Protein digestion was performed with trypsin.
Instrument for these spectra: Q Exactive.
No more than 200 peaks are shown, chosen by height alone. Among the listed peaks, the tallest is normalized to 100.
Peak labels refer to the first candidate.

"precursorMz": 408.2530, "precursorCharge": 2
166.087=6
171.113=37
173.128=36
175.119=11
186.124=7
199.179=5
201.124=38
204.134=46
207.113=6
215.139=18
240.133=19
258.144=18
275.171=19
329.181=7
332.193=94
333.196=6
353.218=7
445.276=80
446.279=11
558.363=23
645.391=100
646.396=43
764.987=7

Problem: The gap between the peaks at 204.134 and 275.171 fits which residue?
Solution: The gap equals 71.037 and corresponds to alanine (A), which has a residue mass of 71.037.

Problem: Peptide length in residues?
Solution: Number of residues: 9.

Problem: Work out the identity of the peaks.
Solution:
  204.13 y2
  275.17 y3
  332.19 y4
  445.28 y5
  558.36 y6
  645.39 y7
  171.11 b2
  258.14 b3
  186.12 y2-H2O
  240.13 b3-H2O
  353.22 b4-H2O
  173.13 internal-IS-CO
  201.12 internal-IS
  333.20 y4 iso1
  446.28 y5 iso1
  646.40 y7 iso1

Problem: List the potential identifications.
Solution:
1. GISLLGAGK - 0.99

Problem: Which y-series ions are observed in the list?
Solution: y2, y3, y4, y5, y6 and y7.

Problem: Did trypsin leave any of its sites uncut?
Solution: Count: 0.

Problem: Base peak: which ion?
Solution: m/z 645.391 corresponds to y7, i.e. the last 7 residues (SLLGAGK), charge 1+.

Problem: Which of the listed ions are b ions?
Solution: b2 and b3.